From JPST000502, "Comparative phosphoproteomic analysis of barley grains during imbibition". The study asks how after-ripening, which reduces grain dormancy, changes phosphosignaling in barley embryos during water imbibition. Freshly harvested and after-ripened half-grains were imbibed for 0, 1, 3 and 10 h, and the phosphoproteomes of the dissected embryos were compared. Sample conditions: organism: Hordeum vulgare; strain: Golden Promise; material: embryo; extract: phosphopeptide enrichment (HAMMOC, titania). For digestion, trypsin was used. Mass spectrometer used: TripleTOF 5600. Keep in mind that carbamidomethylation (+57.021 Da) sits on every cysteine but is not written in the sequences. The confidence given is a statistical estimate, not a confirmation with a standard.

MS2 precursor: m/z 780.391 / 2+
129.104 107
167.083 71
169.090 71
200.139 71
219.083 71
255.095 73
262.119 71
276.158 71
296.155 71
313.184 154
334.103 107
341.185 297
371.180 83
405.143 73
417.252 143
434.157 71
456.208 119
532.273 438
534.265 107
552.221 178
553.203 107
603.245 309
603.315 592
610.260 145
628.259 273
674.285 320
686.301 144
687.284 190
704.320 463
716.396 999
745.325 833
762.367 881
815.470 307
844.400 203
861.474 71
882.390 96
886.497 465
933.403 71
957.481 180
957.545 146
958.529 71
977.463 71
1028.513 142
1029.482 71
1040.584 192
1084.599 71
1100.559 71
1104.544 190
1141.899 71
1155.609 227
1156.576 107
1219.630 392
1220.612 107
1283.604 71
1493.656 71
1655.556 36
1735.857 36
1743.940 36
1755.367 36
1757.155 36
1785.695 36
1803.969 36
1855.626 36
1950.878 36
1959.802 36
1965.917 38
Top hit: [Acetyl]-ANIDM[Oxidation]AAVLADLER
Confidence: 99%
Mods: acetylation on the N-terminus and oxidation on M5; Monoisotopic mass: 1558.7661 Da; Intensity explained: 56%
What each peak is: 716.396 -> y6+, 745.325 -> b7+, 603.315 -> y5+, 886.497 -> y8+, 532.273 -> y4+, 1219.630 -> y11+, 674.285 -> b6+, 603.245 -> b5+, 815.470 -> y7+, 341.185 -> b3+, 1155.609 -> y11-CH4SO+, 844.400 -> b8+, 1040.584 -> y10-CH4SO+, 957.481 -> b9+, 313.184 -> a3+, 957.545 -> y9+, 417.252 -> y3+, 1028.513 -> b10+, 456.208 -> b4+, 219.083 -> M[Oxidation]A internal